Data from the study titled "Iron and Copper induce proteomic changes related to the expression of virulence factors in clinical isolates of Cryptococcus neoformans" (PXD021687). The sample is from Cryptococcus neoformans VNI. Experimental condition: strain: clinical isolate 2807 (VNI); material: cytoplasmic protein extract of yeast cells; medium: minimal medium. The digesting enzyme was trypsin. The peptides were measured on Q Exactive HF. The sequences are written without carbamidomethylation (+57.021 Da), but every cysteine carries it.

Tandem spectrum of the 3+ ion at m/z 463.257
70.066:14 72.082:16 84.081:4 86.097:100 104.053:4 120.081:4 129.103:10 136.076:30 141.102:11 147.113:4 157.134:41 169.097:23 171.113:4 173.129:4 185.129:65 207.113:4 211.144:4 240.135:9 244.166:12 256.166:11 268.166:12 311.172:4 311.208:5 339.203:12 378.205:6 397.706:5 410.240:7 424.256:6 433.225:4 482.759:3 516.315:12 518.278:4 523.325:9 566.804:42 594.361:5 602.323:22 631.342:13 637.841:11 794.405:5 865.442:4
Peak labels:
147.113,y1+ +K
244.166,y2+ +P
516.315,y5+ +GSK
631.342,y6+ +D
794.405,y7+ +Y
397.706,y7++
865.442,y8+ +A
433.225,y8++
482.759,y9++ +V
518.278,y10++ +A
566.804,y11++ +P
378.205,y11+++
602.323,y12++ +A
637.841,y13++ +A
185.129,b2+ +LA
256.166,b3+ +A
424.256,b5+ +PA
523.325,b6+ +V
594.361,b7+ +A
129.103,y1-H2O+
157.134,a2+
141.102,AP-CO internal
169.097,AP internal
171.113,AV internal
240.135,AAP internal
268.166,PAV internal
311.172,AAPA internal
339.203,APAV internal
70.066,imm(P)
72.082,imm(V)
84.081,imm(K-NH3)
86.097,imm(L/I)
136.076,imm(Y)
Leading candidate: LAAPAVAYDGSKPK - 99%
Chemical formula: C63H102N16O19; Theoretical neutral mass: 1386.7507 Da; Protein match: L-carnitine dehydratase/bile acid-inducible protein F (CNAG_03829, J9VNQ8); Location: 404-417; Order not shown by the fragments: G10-K12